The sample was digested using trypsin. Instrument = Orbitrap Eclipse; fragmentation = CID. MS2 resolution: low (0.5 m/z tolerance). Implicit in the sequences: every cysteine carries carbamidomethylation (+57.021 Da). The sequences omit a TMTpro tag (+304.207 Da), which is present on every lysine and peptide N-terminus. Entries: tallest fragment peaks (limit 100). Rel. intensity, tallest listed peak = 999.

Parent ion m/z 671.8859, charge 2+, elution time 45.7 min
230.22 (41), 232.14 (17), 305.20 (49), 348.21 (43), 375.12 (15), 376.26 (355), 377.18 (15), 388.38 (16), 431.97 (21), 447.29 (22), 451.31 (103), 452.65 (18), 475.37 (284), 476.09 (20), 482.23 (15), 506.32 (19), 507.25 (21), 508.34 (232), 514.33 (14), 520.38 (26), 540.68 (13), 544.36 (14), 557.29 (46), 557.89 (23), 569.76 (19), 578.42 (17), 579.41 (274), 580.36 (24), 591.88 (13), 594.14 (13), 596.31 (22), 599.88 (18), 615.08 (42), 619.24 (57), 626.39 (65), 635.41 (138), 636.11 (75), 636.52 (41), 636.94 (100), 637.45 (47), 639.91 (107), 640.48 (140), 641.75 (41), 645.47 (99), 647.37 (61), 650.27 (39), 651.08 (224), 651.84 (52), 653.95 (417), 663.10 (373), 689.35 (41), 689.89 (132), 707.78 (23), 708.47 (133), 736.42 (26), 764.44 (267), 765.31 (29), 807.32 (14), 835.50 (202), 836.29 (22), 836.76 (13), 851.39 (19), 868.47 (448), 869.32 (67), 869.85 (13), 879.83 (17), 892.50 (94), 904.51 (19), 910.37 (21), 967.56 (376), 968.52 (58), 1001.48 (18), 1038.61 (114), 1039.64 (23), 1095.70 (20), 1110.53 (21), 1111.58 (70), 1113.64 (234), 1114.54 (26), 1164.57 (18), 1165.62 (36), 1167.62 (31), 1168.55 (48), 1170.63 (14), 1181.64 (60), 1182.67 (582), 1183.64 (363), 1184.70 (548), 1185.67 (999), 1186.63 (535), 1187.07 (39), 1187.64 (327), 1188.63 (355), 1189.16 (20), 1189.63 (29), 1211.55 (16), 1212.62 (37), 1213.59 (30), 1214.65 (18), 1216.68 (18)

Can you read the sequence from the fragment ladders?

Converting the precursor at m/z 671.8859 (2+) to neutral mass gives 1341.757 Da.

The y series goes from the C-terminus, and its starting value is water plus a proton (19.018):
y1 451.31: +432.29 = K(+304.21)
y2 508.34: +57.03 = G
y3 579.41: +71.07 = A
y4 708.47: +129.06 = E
y5 868.47: +160.00 = C(+57.02)
y6 967.56: +99.09 = V
Difference between MH+ and the last y ion: 375.20 = A with the terminal +304.21

b ladder, read from the N-terminal end, beginning with a proton (1.007):
b1 376.26: +375.25 = A with the terminal +304.21
b2 475.37: +99.11 = V
b3 635.41: +160.04 = C(+57.02)
b4 764.44: +129.03 = E
b5 835.50: +71.06 = A
b6 892.50: +57.00 = G
Gap from the last b ion to MH+ - H2O: 432.25 = K(+304.21)

The spectrum matches AVCEAGK, whose calculated mass is 1341.757 Da.

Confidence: near certain
Ion assignments: y1 (451.31), y2 (508.34), y3 (579.41), y4 (708.47), y5 (868.47), y6 (967.56), b1 (376.26), b2 (475.37), b3 (635.41), b4 (764.44), b5 (835.50), b6 (892.50), a1 (348.21), a2 (447.29), a4 (736.42), parent-18^2 (663.10), b1 isotope (377.18), y3 isotope (580.36), b4 isotope (765.31), y5 isotope (869.32), y6 isotope (968.52)